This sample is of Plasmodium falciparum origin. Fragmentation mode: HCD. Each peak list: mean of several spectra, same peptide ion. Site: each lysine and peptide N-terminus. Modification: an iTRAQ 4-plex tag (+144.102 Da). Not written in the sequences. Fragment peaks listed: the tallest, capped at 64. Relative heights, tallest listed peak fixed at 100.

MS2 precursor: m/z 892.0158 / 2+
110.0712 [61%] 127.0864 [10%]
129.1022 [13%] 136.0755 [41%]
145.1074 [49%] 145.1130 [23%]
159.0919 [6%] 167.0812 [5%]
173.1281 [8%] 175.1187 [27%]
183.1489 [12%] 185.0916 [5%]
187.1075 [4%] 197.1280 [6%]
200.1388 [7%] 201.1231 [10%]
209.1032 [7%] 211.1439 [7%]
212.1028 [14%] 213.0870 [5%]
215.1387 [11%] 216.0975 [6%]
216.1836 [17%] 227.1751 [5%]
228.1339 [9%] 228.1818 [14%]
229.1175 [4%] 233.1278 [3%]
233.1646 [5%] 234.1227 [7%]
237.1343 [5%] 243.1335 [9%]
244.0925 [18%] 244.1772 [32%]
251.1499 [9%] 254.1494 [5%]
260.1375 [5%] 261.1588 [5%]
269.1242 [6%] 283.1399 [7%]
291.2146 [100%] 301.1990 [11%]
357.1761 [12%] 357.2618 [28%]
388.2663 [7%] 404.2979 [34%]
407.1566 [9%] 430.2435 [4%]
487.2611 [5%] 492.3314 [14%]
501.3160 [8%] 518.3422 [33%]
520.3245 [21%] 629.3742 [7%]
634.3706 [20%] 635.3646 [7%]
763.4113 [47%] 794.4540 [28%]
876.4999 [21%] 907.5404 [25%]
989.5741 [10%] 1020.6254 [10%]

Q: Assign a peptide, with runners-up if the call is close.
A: VLYNEILFENIK (prob. 0.99)

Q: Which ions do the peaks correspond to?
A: 291.2146 -> y1 | 404.2979 -> y2 | 518.3422 -> y3 | 794.4540 -> y5 | 907.5404 -> y6 | 1020.6254 -> y7 | 244.1772 -> b1 | 357.2618 -> b2 | 520.3245 -> b3 | 634.3706 -> b4 | 763.4113 -> b5 | 876.4999 -> b6 | 989.5741 -> b7 | 501.3160 -> y3-NH3 | 629.3742 -> y4-H2O | 216.1836 -> a1 | 492.3314 -> a3 | 200.1388 -> int NI-CO | 215.1387 -> int EI-CO | 216.0975 -> int NE-CO | 227.1751 -> int IL | 228.1339 -> int NI | 233.1646 -> int LF-CO | 243.1335 -> int EI | 244.0925 -> int NE | 261.1588 -> int LF | 357.1761 -> int NEI | 407.1566 -> int YNE | 136.0755 -> imm(Y) | 145.1074 -> cleaved tag | 635.3646 -> b4 isotope

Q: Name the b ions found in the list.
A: b1, b2, b3, b4, b5, b6 and b7.

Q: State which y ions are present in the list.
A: y1, y2, y3, y5, y6 and y7.